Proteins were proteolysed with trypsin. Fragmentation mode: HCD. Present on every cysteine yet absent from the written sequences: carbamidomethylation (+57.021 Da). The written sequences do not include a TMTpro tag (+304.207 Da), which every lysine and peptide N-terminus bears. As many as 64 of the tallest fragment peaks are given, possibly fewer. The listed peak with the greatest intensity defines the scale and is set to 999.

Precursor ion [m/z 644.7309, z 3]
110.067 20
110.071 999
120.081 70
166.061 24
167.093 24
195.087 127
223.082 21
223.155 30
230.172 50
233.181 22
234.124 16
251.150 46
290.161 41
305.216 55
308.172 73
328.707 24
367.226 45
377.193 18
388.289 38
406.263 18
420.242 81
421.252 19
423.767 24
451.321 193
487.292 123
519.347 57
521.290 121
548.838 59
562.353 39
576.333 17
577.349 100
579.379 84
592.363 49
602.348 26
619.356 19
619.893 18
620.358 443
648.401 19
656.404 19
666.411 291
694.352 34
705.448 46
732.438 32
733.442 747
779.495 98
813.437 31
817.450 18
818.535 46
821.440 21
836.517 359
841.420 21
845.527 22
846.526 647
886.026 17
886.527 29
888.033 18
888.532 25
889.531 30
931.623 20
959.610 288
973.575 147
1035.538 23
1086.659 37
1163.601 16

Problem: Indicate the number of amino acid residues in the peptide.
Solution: 12 residues in total.

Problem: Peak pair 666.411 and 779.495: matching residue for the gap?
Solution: The gap comes to 113.084. The residue that fits is leucine or isoleucine (L/I), residue mass 113.084.

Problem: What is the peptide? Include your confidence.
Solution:
1. DTVLLLHGLSQK	99%

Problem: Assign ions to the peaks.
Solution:
m/z 110.071: imm(H)
m/z 167.093: int. HG-28
m/z 195.087: int. HG
m/z 223.155: int. LH-28
m/z 251.150: int. LH
m/z 305.216: intact tag
m/z 308.172: int. LHG
m/z 420.242: b1
m/z 451.321: y1
m/z 487.292: y6^2+
m/z 521.290: b2
m/z 548.838: b7^2+
m/z 562.353: y2-17
m/z 577.349: b8^2+
m/z 579.379: y2
m/z 592.363: a3
m/z 602.348: b3-18
m/z 620.358: b3
m/z 648.401: y3-18
m/z 666.411: y3
m/z 705.448: a4
m/z 732.438: b11-18^2+
m/z 733.442: b4
m/z 779.495: y4
m/z 818.535: a5
m/z 836.517: y5
m/z 846.526: b5
m/z 959.610: b6
m/z 973.575: y6
m/z 1086.659: y7

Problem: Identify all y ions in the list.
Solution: y1, y2, y3, y4, y5, y6 and y7.

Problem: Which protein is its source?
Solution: ATR-interacting protein (ATRIP, Q8WXE1), residues 722 to 733.

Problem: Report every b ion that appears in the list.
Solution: b1, b2, b3, b4, b5, b6, b7 and b8.